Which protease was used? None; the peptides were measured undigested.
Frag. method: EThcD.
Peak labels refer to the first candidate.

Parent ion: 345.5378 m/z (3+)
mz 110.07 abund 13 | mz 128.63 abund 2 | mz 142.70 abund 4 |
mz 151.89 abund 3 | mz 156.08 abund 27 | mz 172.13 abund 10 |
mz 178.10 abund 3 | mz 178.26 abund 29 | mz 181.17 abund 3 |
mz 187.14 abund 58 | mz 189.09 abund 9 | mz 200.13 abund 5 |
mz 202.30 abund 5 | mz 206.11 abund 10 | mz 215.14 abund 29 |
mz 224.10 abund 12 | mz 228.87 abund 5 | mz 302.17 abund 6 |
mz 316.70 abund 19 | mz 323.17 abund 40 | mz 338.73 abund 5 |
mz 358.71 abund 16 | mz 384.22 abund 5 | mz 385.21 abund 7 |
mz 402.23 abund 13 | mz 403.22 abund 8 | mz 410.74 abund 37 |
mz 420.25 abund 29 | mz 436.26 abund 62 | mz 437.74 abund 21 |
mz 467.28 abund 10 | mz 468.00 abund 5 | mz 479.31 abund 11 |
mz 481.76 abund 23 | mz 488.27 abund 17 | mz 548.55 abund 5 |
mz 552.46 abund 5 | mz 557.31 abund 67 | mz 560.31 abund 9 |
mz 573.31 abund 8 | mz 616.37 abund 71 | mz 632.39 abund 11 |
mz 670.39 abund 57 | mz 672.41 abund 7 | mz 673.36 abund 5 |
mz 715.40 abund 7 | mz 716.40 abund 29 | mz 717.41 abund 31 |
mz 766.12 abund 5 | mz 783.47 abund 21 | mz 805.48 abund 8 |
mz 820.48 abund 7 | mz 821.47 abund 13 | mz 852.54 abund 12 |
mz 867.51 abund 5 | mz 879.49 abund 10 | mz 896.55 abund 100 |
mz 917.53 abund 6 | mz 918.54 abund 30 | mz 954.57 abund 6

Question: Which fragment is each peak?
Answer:
896.55 → c8
616.37 → z5
557.31 → c5
187.14 → a2
670.39 → c6
410.74 → y7^2+
717.41 → z6
918.54 → z8+H
420.25 → c4
215.14 → b2
156.08 → y1
783.47 → c7
316.70 → y5^2+
110.07 → imm. H
479.31 → z4
632.39 → y5
467.28 → y8^2+
189.09 → internal-ST
403.22 → b4
385.21 → b4-H2O
302.17 → b3
917.53 → z8

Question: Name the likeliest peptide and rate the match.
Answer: TLSTHLLIH
Probability correct: 0.99